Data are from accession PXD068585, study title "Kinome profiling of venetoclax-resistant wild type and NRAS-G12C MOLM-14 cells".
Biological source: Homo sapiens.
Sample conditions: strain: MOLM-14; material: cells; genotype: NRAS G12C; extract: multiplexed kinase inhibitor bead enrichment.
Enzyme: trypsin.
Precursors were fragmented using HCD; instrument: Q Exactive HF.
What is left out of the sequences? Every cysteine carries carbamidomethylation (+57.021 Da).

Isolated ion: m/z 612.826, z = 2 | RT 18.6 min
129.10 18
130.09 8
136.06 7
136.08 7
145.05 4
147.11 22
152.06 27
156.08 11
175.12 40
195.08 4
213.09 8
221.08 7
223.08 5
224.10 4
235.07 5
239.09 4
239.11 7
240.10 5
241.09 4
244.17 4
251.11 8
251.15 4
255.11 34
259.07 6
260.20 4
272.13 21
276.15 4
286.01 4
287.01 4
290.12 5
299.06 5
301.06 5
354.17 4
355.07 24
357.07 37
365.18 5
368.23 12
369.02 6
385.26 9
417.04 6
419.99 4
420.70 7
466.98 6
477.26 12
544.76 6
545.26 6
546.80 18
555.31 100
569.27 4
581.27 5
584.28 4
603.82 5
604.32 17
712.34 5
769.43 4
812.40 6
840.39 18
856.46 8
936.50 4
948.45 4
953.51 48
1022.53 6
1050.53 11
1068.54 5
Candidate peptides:
1) DRPSQQQPLR 0.99
Modifications: none
Share of listed intensity explained: 54%
Bond coverage: 8 of 9
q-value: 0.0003
Protein: Casein kinase I isoform gamma-1 (CSNK1G1, Q9HCP0)
Position in protein: 358-367
Protein's organism: Homo sapiens
Observed mass: 1223.637 Da
Residues the ladder does not order: P8-L9
Peak identities:
- y9^2, 555.31
- y8, 953.51
- y1, 175.12
- b2-17, 255.11
- b2, 272.13
- b7, 840.39
- y9-17^2, 546.80
- parent-17^2, 604.32
- y8^2, 477.26
- y3-17, 368.23
- b9, 1050.53
- y3, 385.26
- y7, 856.46
- b7^2, 420.70
- a7, 812.40
- a9, 1022.53
- parent-18^2, 603.82
- b6, 712.34
- PSQQQ internal, 569.27
- y6, 769.43
- b5, 584.28